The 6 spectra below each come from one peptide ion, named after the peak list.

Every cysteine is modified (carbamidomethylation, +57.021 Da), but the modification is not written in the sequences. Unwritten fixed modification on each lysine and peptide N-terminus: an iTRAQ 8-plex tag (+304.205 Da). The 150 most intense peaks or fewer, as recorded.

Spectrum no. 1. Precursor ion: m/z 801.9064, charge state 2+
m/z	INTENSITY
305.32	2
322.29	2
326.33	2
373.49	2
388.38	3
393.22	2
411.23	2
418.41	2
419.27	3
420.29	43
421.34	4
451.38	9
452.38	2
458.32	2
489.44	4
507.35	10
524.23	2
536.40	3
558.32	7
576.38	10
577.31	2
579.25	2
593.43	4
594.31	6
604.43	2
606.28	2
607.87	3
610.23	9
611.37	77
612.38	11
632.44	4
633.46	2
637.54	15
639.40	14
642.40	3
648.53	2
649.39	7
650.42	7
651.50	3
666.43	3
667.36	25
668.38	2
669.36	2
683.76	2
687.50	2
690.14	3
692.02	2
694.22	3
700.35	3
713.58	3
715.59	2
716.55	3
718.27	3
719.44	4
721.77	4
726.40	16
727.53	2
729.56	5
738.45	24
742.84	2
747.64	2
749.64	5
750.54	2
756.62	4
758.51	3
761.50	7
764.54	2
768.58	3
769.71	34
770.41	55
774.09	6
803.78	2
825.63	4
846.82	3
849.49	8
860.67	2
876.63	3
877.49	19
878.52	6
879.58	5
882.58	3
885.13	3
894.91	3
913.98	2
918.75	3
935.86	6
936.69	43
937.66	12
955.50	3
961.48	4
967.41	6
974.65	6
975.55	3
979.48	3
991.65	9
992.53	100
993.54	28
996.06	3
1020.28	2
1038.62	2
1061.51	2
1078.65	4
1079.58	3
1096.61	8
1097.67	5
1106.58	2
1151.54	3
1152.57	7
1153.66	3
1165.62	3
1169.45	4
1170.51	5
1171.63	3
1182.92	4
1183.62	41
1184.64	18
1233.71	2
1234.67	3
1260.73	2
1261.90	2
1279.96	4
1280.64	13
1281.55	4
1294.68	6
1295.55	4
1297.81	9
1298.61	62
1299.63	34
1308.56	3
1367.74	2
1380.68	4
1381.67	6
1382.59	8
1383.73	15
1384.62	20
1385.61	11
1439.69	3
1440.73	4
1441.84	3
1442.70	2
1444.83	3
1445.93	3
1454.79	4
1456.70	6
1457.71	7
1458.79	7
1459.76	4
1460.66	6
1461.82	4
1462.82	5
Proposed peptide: DSCPLDCK
ID confidence: 0.99
Next best: nothing close
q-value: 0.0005
Measured neutral mass: 1601.798 Da
Order not shown by the fragments: P4-L5
Peak annotations: y1+ = 451.38, y2+ = 611.37, y3+ = 726.40, y5+ = 936.69, y6+ = 1096.61, y7+ = 1183.62, b1+ = 420.29, b2+ = 507.35, b3+ = 667.36, b5+ = 877.49, b6+ = 992.53, b7+ = 1152.57, y7-H2O+ = 1165.62, b3-H2O+ = 649.39, a3+ = 639.40, b1+ iso1 = 421.34, y1+ iso1 = 452.38, y2+ iso1 = 612.38, b3+ iso1 = 668.38, y3+ iso1 = 727.53, b5+ iso1 = 878.52, y5+ iso1 = 937.66, b6+ iso1 = 993.54, y6+ iso1 = 1097.67, b7+ iso1 = 1153.66, y7+ iso1 = 1184.64

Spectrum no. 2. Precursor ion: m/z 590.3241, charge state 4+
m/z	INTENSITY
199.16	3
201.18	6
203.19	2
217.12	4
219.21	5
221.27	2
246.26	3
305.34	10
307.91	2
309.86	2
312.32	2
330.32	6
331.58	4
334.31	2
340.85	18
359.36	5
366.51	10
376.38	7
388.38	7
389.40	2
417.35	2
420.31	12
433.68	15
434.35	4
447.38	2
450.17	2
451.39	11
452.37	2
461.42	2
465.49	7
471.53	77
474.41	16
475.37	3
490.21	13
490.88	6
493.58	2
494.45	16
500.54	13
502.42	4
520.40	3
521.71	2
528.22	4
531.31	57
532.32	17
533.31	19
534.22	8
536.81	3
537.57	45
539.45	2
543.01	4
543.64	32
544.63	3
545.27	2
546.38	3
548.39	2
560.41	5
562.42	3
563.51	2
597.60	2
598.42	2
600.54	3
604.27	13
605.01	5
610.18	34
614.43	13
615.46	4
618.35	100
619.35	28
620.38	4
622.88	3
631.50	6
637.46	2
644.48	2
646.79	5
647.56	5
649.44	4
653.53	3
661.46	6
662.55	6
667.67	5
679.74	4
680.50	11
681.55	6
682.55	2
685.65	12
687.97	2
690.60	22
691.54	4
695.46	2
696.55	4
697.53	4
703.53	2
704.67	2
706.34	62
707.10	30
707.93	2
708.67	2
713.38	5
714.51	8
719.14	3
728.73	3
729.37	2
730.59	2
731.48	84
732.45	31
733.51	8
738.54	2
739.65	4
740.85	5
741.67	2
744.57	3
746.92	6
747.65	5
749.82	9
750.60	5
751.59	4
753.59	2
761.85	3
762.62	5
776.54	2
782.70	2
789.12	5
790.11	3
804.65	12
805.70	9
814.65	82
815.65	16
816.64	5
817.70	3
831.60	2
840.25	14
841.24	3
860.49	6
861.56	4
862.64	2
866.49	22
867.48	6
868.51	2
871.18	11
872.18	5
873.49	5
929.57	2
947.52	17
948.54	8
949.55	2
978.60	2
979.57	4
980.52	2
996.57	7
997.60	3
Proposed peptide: DLM[+15.9949]ADLKSEISGDLAR
ID confidence: 0.99
Next best: nothing close
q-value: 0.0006
Measured neutral mass: 2357.267 Da
Order not shown by the fragments: G12-D13, A15-R16
Peak annotations: y2+ = 246.26, y3+ = 359.36, y5+ = 531.31, y6+ = 618.35, y7+ = 731.48, y7++ = 366.51, y8+ = 860.49, y9+ = 947.52, y10++ = 690.60, y12++ = 804.65, y13++ = 840.25, b1+ = 420.31, b2+ = 533.31, b3+ = 680.50, b3++ = 340.85, b5+ = 866.49, b6+ = 979.57, b7++ = 706.34, b8++ = 749.82, b9++ = 814.65, b10++ = 871.18, y9++ or y4+ = 474.41, y5+ iso1 = 532.32, b2+ iso1 = 534.22, y6+ iso1 = 619.35, b3+ iso1 = 681.55, y7+ iso1 = 732.45, y8+ iso1 = 861.56, b5+ iso1 = 867.48, y9+ iso1 = 948.54, b6+ iso1 = 980.52

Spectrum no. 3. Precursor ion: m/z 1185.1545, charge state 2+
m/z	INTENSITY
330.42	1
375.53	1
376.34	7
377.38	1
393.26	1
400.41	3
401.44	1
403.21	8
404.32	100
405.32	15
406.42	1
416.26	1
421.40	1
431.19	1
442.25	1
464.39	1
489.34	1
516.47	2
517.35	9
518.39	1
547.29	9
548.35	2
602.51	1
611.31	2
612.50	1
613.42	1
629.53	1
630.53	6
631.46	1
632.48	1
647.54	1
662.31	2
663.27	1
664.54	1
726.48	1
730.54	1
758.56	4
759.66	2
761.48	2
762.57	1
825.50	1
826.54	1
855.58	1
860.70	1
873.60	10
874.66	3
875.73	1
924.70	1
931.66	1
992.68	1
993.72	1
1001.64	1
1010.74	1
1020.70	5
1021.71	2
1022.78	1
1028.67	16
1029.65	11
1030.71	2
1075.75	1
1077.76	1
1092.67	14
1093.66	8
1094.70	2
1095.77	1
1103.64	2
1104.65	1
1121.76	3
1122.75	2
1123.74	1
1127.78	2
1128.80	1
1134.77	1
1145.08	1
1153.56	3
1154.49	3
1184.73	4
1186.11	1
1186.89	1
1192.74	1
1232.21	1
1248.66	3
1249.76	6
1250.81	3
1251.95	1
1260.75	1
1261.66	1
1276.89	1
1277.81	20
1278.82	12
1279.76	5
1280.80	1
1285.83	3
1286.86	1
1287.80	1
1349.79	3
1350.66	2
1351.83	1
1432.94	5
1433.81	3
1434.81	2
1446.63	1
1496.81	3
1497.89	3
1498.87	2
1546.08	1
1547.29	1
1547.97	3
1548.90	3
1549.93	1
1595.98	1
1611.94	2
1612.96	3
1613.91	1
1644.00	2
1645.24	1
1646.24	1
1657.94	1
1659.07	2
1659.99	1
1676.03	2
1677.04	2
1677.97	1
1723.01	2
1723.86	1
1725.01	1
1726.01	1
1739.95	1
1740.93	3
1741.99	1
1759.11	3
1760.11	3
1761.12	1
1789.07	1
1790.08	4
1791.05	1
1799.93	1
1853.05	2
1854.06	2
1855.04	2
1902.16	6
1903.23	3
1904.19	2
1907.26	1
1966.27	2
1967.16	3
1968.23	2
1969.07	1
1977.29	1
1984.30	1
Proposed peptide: VILQDFTGVPAVVDFAAM[+15.9949]R
ID confidence: 0.90
Next best: nothing close
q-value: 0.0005
Measured neutral mass: 2368.294 Da
Order not shown by the fragments: G8-V9, P10-D14, F15-R19
Peak annotations: y5+ = 611.31, y10+ = 1092.67, y12+ = 1248.66, y13+ = 1349.79, y14+ = 1496.81, y15+ = 1611.94, y17+ = 1853.05, b1+ = 404.32, b2+ = 517.35, b3+ = 630.53, b4+ = 758.56, b5+ = 873.60, b6+ = 1020.70, b7+ = 1121.76, b9+ = 1277.81, b14+ = 1759.11, b14-H2O+ = 1740.93, a1+ = 376.34, a9+ = 1249.76, b1+ iso1 = 405.32, b2+ iso1 = 518.39, b3+ iso1 = 631.46, b4+ iso1 = 759.66, b5+ iso1 = 874.66, b6+ iso1 = 1021.71, b7+ iso1 = 1122.75, b9+ iso1 = 1278.82, y13+ iso1 = 1350.66, y14+ iso1 = 1497.89, y15+ iso1 = 1612.96, b14+ iso1 = 1760.11, y17+ iso1 = 1854.06

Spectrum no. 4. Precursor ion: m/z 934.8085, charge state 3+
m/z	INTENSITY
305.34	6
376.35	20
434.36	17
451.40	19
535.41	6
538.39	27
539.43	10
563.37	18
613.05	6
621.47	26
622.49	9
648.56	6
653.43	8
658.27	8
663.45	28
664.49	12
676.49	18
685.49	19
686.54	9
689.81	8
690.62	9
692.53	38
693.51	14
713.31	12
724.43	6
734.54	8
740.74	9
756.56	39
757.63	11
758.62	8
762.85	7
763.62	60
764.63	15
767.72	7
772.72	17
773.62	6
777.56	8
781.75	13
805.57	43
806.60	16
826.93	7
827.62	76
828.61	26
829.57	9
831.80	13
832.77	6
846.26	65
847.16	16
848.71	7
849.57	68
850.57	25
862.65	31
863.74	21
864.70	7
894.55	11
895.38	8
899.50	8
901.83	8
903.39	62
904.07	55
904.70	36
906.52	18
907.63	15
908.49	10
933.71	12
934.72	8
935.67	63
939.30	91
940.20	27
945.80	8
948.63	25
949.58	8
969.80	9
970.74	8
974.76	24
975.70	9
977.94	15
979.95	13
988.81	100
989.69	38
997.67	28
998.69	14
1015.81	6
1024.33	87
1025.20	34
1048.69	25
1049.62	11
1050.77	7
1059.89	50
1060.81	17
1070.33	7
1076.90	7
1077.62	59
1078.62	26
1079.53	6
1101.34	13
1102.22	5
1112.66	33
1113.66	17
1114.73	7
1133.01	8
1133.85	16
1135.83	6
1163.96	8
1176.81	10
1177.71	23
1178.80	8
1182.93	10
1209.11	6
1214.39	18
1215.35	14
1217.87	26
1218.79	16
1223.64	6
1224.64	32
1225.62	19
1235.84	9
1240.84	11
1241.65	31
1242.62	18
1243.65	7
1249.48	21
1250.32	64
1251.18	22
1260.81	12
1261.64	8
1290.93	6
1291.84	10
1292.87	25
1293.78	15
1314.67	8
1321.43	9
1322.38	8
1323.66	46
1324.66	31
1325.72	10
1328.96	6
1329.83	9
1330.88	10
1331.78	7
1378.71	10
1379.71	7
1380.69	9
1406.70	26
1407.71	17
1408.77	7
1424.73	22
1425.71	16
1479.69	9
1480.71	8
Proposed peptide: ATGEADVEFVTHEDAVAAM[+15.9949]SK
ID confidence: 0.99
Next best: nothing close
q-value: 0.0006
Measured neutral mass: 2801.404 Da
Order not shown by the fragments: G3-E4
Peak annotations: y1+ = 451.40, y2+ = 538.39, y3+ = 685.49, y4+ = 756.56, y5+ = 827.62, y7+ = 997.67, y8+ = 1112.66, y9+ = 1241.65, y10+ = 1378.71, y11+ = 1479.69, y11++ = 740.74, y19++ = 1163.96, y20++ = 1214.39, b1+ = 376.35, b4+ = 663.45, b5+ = 734.54, b6+ = 849.57, b7+ = 948.63, b8+ = 1077.62, b9+ = 1224.64, b10+ = 1323.66, b11+ = 1424.73, b13++ = 846.26, b14++ = 903.39, b15++ = 939.30, b16++ = 988.81, b17++ = 1024.33, b18++ = 1059.89, b19++ = 1133.01, b20++ = 1176.81, y1-NH3+ = 434.36, y9-H2O+ = 1223.64, y2+ iso1 = 539.43, b4+ iso1 = 664.49, y3+ iso1 = 686.54, y4+ iso1 = 757.63, y5+ iso1 = 828.61, b6+ iso1 = 850.57, b7+ iso1 = 949.58, y7+ iso1 = 998.69, b8+ iso1 = 1078.62, y8+ iso1 = 1113.66, b9+ iso1 = 1225.62, y9+ iso1 = 1242.62, b10+ iso1 = 1324.66, y10+ iso1 = 1379.71, b11+ iso1 = 1425.71, y11+ iso1 = 1480.71

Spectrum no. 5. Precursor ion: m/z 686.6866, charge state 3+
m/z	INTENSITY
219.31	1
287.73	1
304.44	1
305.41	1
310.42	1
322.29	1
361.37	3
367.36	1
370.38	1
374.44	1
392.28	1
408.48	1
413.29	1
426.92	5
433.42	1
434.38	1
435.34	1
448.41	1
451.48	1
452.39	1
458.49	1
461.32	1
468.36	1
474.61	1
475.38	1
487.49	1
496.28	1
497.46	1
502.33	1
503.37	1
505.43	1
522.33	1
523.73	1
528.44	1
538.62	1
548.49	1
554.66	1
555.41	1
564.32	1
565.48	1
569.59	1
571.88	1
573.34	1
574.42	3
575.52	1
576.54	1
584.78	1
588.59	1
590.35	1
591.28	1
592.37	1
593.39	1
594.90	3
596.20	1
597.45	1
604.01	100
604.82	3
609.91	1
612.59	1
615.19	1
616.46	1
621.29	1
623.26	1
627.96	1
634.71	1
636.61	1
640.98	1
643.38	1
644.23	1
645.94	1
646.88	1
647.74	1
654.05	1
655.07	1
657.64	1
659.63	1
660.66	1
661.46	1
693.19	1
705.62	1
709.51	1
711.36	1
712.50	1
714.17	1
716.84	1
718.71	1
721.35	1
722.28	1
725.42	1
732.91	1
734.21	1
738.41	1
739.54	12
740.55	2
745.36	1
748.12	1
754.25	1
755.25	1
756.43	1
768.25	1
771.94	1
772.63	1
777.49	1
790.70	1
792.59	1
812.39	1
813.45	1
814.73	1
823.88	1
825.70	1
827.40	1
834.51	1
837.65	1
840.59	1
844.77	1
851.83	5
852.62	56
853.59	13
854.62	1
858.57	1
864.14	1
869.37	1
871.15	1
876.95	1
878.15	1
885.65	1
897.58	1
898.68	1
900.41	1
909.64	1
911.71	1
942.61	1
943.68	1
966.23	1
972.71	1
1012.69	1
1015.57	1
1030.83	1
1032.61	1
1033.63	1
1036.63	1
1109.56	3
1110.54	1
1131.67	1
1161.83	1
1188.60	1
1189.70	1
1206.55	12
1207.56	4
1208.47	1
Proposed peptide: SISFIPPDGEFELM[+15.9949]R
ID confidence: 0.90
Next best: nothing close
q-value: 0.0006
Measured neutral mass: 2057.038 Da
Order not shown by the fragments: S1-F4, P7-R15
Peak annotations: y9+ = 1109.56, y10+ = 1206.55, y10++ = 604.01, b4+ = 739.54, b5+ = 852.62, b5++ = 426.92, y10-H2O++ = 594.90, b3-H2O+ = 574.42, b3-H2O+ iso1 = 575.52, b4+ iso1 = 740.55, b5+ iso1 = 853.59, y9+ iso1 = 1110.54, y10+ iso1 = 1207.56

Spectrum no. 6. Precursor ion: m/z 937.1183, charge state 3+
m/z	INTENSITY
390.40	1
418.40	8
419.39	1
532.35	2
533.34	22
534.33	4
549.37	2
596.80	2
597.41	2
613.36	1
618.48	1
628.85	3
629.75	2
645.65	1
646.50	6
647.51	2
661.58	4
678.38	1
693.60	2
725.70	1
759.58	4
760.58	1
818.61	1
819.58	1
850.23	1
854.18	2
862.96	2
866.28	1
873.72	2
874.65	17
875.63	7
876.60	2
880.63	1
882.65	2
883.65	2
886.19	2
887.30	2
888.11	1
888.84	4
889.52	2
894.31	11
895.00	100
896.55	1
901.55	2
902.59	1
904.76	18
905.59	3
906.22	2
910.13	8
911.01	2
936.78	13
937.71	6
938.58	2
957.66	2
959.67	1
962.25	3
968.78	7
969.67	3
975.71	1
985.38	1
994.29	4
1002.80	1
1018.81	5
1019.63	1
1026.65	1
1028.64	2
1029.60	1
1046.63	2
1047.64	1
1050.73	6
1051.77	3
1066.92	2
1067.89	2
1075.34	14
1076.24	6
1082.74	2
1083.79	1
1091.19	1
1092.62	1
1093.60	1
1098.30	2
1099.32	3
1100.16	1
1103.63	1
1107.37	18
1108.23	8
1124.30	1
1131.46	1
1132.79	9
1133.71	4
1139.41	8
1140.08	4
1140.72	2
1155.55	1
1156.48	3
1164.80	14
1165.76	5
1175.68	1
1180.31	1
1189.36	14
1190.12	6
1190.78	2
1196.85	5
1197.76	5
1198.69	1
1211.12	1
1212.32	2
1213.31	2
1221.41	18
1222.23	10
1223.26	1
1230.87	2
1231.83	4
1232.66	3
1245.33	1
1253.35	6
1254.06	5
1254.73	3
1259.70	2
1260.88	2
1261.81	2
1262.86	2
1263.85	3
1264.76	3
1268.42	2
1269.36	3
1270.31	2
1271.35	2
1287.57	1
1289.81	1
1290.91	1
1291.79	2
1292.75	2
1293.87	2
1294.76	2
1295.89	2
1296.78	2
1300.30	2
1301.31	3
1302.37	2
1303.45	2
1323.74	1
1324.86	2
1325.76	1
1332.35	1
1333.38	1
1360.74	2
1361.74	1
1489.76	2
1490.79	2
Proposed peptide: LDILDTAGQEEFGAM[+15.9949]REQYM[+15.9949]R
ID confidence: 0.99
Next best: nothing close
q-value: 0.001
Measured neutral mass: 2808.333 Da
Order not shown by the fragments: T6-Q9, E10-R21
Peak annotations: y16++ = 968.78, y19++ = 1139.41, y20++ = 1196.85, b1+ = 418.40, b2+ = 533.34, b3+ = 646.50, b4+ = 759.58, b5+ = 874.65, b9+ = 1231.83, b1+ iso1 = 419.39, b2+ iso1 = 534.33, b3+ iso1 = 647.51, b4+ iso1 = 760.58, b5+ iso1 = 875.63, b9+ iso1 = 1232.66

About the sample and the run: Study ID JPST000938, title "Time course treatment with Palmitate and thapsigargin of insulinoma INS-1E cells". The sample was sourced from Rattus rattus. Digestion was done with trypsin. Peptides were fragmented with CID and the spectra were recorded on LTQ Orbitrap Velos. The fragment scans are low resolution (about ±0.5 m/z).